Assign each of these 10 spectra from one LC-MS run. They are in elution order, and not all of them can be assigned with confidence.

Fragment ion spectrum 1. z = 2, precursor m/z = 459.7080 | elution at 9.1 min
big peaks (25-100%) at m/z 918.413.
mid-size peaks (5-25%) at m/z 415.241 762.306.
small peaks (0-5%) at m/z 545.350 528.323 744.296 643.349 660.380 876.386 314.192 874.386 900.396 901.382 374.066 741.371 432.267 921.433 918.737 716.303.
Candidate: C[+39.9949]DDLTRR, 0.75
Interpreted peaks: 314.192 -> y2-NH3, 374.066 -> b3, 415.241 -> y3-NH3, 432.267 -> y3, 528.323 -> y4-NH3, 545.350 -> y4, 643.349 -> y5-NH3, 660.380 -> y5, 716.303 -> a6, 744.296 -> b6, 918.413 -> p

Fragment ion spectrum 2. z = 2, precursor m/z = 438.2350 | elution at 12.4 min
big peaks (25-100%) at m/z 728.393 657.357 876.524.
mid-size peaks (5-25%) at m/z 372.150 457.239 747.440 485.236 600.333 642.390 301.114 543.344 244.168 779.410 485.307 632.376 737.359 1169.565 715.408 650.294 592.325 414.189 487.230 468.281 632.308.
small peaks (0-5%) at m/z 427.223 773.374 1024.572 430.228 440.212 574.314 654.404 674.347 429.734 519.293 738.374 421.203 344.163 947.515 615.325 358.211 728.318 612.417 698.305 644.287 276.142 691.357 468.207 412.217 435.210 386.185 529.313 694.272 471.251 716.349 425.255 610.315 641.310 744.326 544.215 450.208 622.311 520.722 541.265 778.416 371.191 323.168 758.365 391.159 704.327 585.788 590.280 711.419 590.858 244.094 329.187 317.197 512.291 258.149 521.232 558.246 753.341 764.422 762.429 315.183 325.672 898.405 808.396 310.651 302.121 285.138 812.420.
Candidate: FAGDQIPK, 0.95
Share of listed intensity explained: 46%
Order taken from the database: Q5-I6, P7-K8
Interpreted peaks: 244.094 -> internal-DQ, 244.168 -> y2, 301.114 -> internal-GDQ, 329.187 -> y6++, 372.150 -> internal-AGDQ, 391.159 -> b4, 468.281 -> y4-NH3, 485.307 -> y4, 600.333 -> y5, 632.308 -> b6, 657.357 -> y6, 728.393 -> y7

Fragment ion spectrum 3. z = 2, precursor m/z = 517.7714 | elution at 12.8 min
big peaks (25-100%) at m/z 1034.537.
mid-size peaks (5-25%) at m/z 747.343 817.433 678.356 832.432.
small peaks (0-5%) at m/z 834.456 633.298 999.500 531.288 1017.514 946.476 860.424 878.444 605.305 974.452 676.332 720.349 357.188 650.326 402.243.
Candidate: AERFENLR, 0.99
Share of listed intensity explained: 92%
From protein: Serine--tRNA ligase, cytoplasmic (Sars1, P26638)
Order taken from the database: A1-E2
Interpreted peaks: 357.188 -> b3, 402.243 -> y3, 531.288 -> y4, 605.305 -> a5, 633.298 -> b5, 678.356 -> y5, 747.343 -> b6, 817.433 -> y6-NH3, 832.432 -> a7, 834.456 -> y6, 860.424 -> b7, 946.476 -> y7-NH3, 1034.537 -> p

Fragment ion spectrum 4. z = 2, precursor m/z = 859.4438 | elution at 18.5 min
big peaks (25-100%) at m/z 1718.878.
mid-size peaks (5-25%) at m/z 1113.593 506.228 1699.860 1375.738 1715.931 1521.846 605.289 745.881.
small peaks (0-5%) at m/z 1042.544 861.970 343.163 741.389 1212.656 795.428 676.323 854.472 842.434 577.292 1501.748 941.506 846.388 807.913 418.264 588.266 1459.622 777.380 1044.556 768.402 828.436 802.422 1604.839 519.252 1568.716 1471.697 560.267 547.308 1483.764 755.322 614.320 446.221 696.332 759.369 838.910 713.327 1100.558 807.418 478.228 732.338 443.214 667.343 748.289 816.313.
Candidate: NLDYVATSIH[+57.0215]EAVTK, 0.75
Interpreted peaks: 343.163 -> b3, 418.264 -> y4, 478.228 -> a4, 506.228 -> b4, 547.308 -> y5, 577.292 -> b10-H2O++, 588.266 -> b5-NH3, 605.289 -> b5, 676.323 -> b6, 741.389 -> y6, 745.881 -> y13++, 759.369 -> b7-H2O, 777.380 -> b7, 802.422 -> y14++, 846.388 -> b8-H2O, 854.472 -> y7, 941.506 -> y8, 1042.544 -> y9, 1113.593 -> y10, 1212.656 -> y11, 1375.738 -> y12

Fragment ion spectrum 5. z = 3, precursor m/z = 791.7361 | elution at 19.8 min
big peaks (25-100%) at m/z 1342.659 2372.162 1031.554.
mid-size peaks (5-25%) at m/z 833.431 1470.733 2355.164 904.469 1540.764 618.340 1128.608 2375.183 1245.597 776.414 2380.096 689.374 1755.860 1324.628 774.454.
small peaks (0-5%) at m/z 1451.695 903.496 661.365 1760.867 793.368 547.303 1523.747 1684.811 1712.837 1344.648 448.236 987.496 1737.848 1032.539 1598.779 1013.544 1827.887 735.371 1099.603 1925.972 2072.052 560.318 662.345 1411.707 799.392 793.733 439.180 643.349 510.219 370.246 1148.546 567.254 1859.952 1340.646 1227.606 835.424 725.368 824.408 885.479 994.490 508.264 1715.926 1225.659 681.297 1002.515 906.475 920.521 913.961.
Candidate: KQIW[+3.9949]TLEQPPDEAGSAAVC[+57.0215]LR, 0.90
Share of listed intensity explained: 68%
From protein: Fascin (Fscn1, Q61553)
Order taken from the database: K1-I3, D11-E12, C19-R21
Interpreted peaks: 370.246 -> b3, 439.180 -> internal-PPDE, 448.236 -> y3, 510.219 -> internal-PPDEA, 547.303 -> y4, 560.318 -> b4, 618.340 -> y5, 643.349 -> b5-H2O, 661.365 -> b5, 662.345 -> b11-NH3++, 689.374 -> y6, 735.371 -> b12++, 774.454 -> b6, 776.414 -> y7, 799.392 -> b14++, 833.431 -> y8, 885.479 -> b7-H2O, 903.496 -> b7, 904.469 -> y9, 913.961 -> b17++, 1013.544 -> b8-H2O, 1031.554 -> b8, 1128.608 -> b9, 1148.546 -> y11, 1225.659 -> b10, 1245.597 -> y12, 1324.628 -> y13-H2O, 1342.659 -> y13, 1523.747 -> b13-NH3, 1540.764 -> b13, 1684.811 -> b15, 1712.837 -> y16, 1737.848 -> b16-H2O, 1755.860 -> b16, 1925.972 -> b18

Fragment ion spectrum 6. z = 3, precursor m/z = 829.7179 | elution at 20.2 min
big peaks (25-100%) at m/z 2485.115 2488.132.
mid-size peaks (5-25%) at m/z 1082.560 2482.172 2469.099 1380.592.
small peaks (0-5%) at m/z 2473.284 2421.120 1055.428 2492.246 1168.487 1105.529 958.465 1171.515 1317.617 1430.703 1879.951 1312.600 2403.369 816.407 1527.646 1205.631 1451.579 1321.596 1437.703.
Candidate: LRFPAEDEFPDLSSHNNHM[+31.9898]AK, 0.35
Interpreted peaks: 958.465 -> b8, 1105.529 -> b9, 1317.617 -> b11, 1430.703 -> b12

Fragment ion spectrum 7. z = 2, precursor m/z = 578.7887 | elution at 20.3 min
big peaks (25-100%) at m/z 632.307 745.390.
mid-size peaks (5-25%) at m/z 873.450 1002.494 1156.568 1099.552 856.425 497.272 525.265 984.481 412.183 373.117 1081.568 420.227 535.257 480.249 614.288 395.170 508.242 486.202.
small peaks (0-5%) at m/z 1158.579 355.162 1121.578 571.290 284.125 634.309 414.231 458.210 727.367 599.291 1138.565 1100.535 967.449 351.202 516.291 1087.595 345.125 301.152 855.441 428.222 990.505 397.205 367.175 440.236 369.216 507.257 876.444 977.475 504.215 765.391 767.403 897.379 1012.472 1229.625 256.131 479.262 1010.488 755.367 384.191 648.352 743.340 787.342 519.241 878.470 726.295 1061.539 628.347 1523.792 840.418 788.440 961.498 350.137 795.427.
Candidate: GPEQLPDC[+57.0215]LK, 0.99
Share of listed intensity explained: 75%
From protein: Malate dehydrogenase, mitochondrial (Mdh2, P08249)
Order taken from the database: L9-K10
Interpreted peaks: 256.131 -> a3, 284.125 -> b3, 355.162 -> internal-PEQ, 373.117 -> internal-PDC[+57.0215], 384.191 -> a4, 412.183 -> b4, 420.227 -> y3, 428.222 -> y7-H2O++, 486.202 -> internal-LPDC[+57.0215], 497.272 -> a5, 507.257 -> b5-H2O, 508.242 -> b5-NH3, 525.265 -> b5, 535.257 -> y4, 614.288 -> y5-H2O, 632.307 -> y5, 745.390 -> y6, 855.441 -> y7-H2O, 856.425 -> y7-NH3, 873.450 -> y7, 897.379 -> b8, 984.481 -> y8-H2O, 1002.494 -> y8, 1099.552 -> y9, 1156.568 -> p

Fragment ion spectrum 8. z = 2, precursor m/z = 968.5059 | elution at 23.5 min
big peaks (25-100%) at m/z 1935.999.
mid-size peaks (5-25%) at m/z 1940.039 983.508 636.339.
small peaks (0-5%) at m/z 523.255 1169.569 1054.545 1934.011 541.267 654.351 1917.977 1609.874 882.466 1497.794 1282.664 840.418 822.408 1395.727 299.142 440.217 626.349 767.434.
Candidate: SKWSFLFSLADLKS[+79.9663]VK, 0.75; or KPEGTINSVGFMDTRKR, 0.05
More than one sequence is compatible with the scan.
Interpreted peaks for the leading candidate: 523.255 -> y4-H2O, 541.267 -> y4, 636.339 -> y5-H2O, 654.351 -> y5, 822.408 -> y7-H2O, 840.418 -> y7, 983.508 -> b8, 1282.664 -> b11, 1395.727 -> b12, 1935.999 -> p

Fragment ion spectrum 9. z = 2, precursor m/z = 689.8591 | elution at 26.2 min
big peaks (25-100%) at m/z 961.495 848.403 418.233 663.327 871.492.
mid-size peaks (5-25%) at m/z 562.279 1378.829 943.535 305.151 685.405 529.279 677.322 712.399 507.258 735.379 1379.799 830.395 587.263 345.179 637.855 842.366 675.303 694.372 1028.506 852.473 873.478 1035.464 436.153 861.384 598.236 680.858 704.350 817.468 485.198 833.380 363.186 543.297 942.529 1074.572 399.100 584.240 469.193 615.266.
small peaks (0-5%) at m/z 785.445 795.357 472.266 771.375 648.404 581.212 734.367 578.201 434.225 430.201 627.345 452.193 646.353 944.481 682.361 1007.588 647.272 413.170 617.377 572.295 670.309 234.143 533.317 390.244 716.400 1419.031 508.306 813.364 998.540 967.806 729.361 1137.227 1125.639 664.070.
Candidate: [+27.9949]-YLILNATQAESK, 0.85
Share of listed intensity explained: 48%
From protein: 14-3-3 protein beta/alpha (Ywhab, Q9CQV8)
Order taken from the database: Y1-L2, S11-K12
Interpreted peaks: 234.143 -> y2, 305.151 -> b2, 345.179 -> y3-H2O, 363.186 -> y3, 390.244 -> a3, 418.233 -> b3, 434.225 -> y4, 529.279 -> y10-NH3++, 562.279 -> y5, 627.345 -> b5-H2O, 663.327 -> y6, 680.858 -> p-H2O++, 716.400 -> b6, 734.367 -> y7, 830.395 -> y8-H2O, 848.403 -> y8, 944.481 -> y9-NH3, 961.495 -> y9, 998.540 -> b9-H2O, 1074.572 -> y10

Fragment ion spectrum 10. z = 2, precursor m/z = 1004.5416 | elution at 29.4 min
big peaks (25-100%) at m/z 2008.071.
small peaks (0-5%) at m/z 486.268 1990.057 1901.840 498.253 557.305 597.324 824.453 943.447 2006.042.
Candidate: [+27.9949]-DQLIVNLLKEEQAPQNK, 0.35
Interpreted peaks: 486.268 -> y4, 498.253 -> b4, 557.305 -> y5, 597.324 -> b5, 824.453 -> b7, 943.447 -> y8, 2008.071 -> p

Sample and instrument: The specimen is from Mus musculus. The proteins had been digested by trypsin. The measurements were made on timsTOF Pro.